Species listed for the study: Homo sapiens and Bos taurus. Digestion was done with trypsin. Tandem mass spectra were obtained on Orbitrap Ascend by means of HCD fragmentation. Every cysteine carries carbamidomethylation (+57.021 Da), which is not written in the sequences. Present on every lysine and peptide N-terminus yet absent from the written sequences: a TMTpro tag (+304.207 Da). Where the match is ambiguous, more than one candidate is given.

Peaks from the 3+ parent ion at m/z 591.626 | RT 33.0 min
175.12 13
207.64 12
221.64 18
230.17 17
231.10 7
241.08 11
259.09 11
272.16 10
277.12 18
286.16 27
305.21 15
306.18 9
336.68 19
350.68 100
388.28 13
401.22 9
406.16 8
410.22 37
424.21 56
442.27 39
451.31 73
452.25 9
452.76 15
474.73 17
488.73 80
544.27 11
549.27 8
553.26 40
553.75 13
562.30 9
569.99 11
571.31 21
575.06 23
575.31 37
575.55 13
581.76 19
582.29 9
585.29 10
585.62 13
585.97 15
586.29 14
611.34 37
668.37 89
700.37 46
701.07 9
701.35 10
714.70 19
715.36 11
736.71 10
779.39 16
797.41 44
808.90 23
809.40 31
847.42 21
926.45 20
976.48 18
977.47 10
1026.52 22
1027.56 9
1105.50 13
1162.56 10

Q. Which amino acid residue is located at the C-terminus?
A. Lysine (K)

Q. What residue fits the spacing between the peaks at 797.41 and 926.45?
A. It works out to 129.04, which fits glutamate (E) (residue mass 129.04).

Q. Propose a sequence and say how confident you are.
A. HEEFEEGCK - 99%

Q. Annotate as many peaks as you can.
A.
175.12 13 none
207.64 12 none
221.64 18 b1++
230.17 17 none
231.10 7 none
241.08 11 none
259.09 11 int EE
272.16 10 none
277.12 18 int EF
286.16 27 b2++
305.21 15 whole tag
306.18 9 y2++
336.68 19 none
350.68 100 b3++
388.28 13 none
401.22 9 none
406.16 8 int EEF
410.22 37 none
424.21 56 b4++
442.27 39 b1+
451.31 73 y1+
452.25 9 none
452.76 15 none
474.73 17 none
488.73 80 b5++
544.27 11 none
549.27 8 none
553.26 40 b6++
553.75 13 none
562.30 9 none
569.99 11 none
571.31 21 b2+
575.06 23 none
575.31 37 none
575.55 13 none
581.76 19 b7++
582.29 9 none
585.29 10 none
585.62 13 p-H2O+++
585.97 15 none
586.29 14 none
611.34 37 y2+
668.37 89 y3+
700.37 46 b3+
701.07 9 none
701.35 10 none
714.70 19 none
715.36 11 none
736.71 10 none
779.39 16 y4-H2O+
797.41 44 y4+
808.90 23 none
809.40 31 none
847.42 21 b4+
926.45 20 y5+
976.48 18 b5+
977.47 10 none
1026.52 22 none
1027.56 9 none
1105.50 13 b6+
1162.56 10 none

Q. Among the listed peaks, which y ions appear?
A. y1, y2, y3, y4 and y5.

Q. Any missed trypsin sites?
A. Missed cleavages: none.